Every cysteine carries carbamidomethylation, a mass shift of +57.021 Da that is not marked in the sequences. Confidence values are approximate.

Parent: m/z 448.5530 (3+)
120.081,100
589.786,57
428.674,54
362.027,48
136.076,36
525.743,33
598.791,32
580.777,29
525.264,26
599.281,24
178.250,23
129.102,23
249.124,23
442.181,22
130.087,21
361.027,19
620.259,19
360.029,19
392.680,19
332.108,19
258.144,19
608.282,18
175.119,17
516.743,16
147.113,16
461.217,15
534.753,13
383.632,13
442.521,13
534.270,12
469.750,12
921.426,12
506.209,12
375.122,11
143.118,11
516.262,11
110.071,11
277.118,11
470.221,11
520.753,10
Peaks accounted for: 120.08 F immonium | 129.10 y1-H2O | 130.09 y1-NH3 | 147.11 y1 | 249.12 a2 | 258.14 y2-H2O | 277.12 b2 | 469.75 y8 2+ | 525.26 y9-H2O 2+ | 534.27 y9 2+ | 589.79 y10-H2O 2+ | 598.79 y10 2+
Peptide: FEELIADLVEK + a calcium ion in place of two protons (+37.947 Da) (site open)
Reliability: 0.40
Measured neutral mass: 1342.637 Da

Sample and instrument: Source species: Moorella thermoacetica ATCC 39073. Experimental condition: strain: ATCC 39073. enzyme=trypsin. Instrument used: Orbitrap Fusion Lumos. Fragmentation used: HCD.